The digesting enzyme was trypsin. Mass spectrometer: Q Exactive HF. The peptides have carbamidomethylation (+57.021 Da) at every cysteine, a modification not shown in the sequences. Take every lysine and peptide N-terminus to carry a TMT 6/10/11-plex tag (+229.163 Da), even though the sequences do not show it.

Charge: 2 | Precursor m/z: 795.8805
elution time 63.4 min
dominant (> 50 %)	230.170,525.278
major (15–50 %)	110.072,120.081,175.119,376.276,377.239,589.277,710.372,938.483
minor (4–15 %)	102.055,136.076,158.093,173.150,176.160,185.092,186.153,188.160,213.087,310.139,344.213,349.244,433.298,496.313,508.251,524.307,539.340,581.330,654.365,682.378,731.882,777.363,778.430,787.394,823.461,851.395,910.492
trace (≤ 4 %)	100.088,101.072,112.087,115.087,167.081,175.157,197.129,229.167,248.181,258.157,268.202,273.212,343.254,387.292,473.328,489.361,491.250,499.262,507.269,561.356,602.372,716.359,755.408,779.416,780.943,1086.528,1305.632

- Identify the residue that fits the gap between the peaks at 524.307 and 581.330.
  That is a gap of 57.023, so it matches glycine (G) (residue mass 57.021).

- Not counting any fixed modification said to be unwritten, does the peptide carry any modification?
  Yes. Modification(s): oxidation on M9 and oxidation on M10.

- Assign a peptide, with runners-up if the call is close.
  FFGEIDPSM[Oxidation]M[Oxidation]R (99%)

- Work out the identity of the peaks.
  175.119 = y1 | 377.239 = b1 | 524.307 = b2 | 581.330 = b3 | 710.372 = b4 | 823.461 = b5 | 938.483 = b6 | 158.093 = y1-NH3 | 258.157 = y2-CH4SO | 589.277 = y5-CH4SO | 349.244 = a1 | 496.313 = a2 | 682.378 = a4 | 910.492 = a6 | 102.055 = imm. E | 112.087 = imm. R-NH3 | 120.081 = imm. F | 230.170 = cleaved tag

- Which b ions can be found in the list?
  b1, b2, b3, b4, b5 and b6.

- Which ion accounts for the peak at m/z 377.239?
  The annotation at m/z 377.239 is b1, which stands for the first residue (F), charge 1+.

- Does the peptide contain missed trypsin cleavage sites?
  No site was missed.